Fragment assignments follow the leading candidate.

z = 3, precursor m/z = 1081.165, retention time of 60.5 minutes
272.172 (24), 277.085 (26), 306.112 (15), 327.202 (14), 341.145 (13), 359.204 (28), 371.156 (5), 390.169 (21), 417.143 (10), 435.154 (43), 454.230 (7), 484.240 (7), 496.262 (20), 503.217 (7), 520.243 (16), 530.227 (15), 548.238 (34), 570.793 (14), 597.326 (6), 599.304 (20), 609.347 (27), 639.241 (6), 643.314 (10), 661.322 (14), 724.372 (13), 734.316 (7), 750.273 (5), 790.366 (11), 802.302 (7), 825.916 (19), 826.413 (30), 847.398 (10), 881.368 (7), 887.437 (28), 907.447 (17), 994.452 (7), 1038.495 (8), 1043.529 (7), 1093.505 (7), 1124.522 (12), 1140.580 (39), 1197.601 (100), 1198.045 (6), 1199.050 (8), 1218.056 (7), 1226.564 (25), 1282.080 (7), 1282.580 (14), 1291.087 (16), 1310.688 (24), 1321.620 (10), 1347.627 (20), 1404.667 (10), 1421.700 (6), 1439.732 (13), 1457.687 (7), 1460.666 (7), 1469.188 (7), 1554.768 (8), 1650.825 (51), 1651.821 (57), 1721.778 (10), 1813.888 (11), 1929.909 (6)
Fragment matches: 272.17 [y2 +PR] | 359.20 [y3 +S] | 496.26 [y4 +H] | 609.35 [y5 +I] | 724.37 [y6 +D] | 887.44 [y7 +Y] | 1043.53 [y9 +GV] | 1140.58 [y10 +P] | 570.79 [y10^2] | 1197.60 [y11 +G] | 599.30 [y11^2] | 1310.69 [y12 +I] | 1439.73 [y13 +E] | 1650.83 [y15 +PN] | 825.92 [y15^2] | 1813.89 [y16 +Y] | 907.45 [y16^2] | 1038.50 [y18^2 +FD] | 1124.52 [y20^2 +GD] | 1198.05 [y21^2 +F] | 1226.56 [y22^2 +G] | 1291.09 [y23^2 +E] | 1347.63 [y24^2 +L] | 306.11 [b3 +SAM(+15.99)] | 435.15 [b4 +E] | 548.24 [b5 +L] | 661.32 [b6 +L] | 790.37 [b7 +E] | 994.45 [b9 +GF] | 1218.06 [y22-NH3^2] | 1282.08 [y23-H2O^2] | 1282.58 [y23-NH3^2] | 371.16 [b4-CH4SO] | 417.14 [b4-H2O] | 484.24 [b5-CH4SO] | 530.23 [b5-H2O] | 597.33 [b6-CH4SO] | 643.31 [b6-H2O] | 520.24 [a5] | 277.09 [internal M(+15.99)E] | 341.15 [internal PNE] | 390.17 [internal M(+15.99)EL] | 454.23 [internal PNEI] | 826.41 [y15^2 iso1] | 1651.82 [y15 iso1]
Candidate: SAM(+15.99)ELLEGFGDFDYPNEIGPGVYDIHSPR
ID confidence: secure, 99%
Formula: C145H209N35O48S | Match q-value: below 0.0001 | Protein's organism: Cupriavidus necator | Neutral mass: 3240.473 Da | Residues whose order the peaks leave open: S1-M3, G10-D11, F12-D13, P15-N16, G21-V22, P28-R29

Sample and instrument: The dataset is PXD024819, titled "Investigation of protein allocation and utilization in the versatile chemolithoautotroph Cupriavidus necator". Species: Cupriavidus necator H16. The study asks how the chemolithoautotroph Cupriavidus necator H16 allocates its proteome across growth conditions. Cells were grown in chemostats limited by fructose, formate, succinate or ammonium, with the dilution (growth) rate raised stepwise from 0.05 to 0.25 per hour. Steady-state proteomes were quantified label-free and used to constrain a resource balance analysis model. Recorded for this sample: strain: H16 (DSM 428); genome: GCA_000009285.2; material: whole cells; setting: chemostat steady state; medium: minimal medium, ammonium limitation (fructose carbon source); dilution rate: 0.20 per hour. The protease here was trypsin. Note that the data were acquired on Q Exactive HF with HCD fragmentation.